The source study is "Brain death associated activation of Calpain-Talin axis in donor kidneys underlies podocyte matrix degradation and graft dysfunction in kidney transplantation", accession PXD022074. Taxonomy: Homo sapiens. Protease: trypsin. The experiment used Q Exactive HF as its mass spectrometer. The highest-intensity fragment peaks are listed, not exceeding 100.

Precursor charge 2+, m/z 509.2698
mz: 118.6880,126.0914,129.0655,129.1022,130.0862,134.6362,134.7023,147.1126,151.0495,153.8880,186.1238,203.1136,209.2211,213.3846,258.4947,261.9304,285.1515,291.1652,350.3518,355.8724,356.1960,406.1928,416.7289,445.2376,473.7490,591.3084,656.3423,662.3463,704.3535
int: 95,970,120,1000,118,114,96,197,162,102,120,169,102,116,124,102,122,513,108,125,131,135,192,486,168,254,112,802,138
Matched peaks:
* 147.1126 = y1
* 291.1652 = y3
* 406.1928 = y4
* 591.3084 = y6
* 662.3463 = y7
* 416.7289 = y8++
* 445.2376 = y9++
* 473.7490 = y10++
* 129.0655 = b2
* 356.1960 = b4
* 129.1022 = y1-H2O
* 130.0862 = y1-NH3
* 186.1238 = y2-H2O
* 126.0914 = Imm-K(ac)-NH3
ID: AGGK(+42.01)AGKDSGK
Estimated probability: 90%
Other candidates: (+42.01)-AGGKAGKDSGK (confidence 10%)
Chemical formula: C41H72N14O16
Monoisotopic mass: 1016.5251 Da
Error: -0.0 ppm
Explained intensity: 74%
Cleavages seen: 8 of 10
Measured neutral mass: 1016.525 Da
Order taken from the database: G6-K7, S9-G10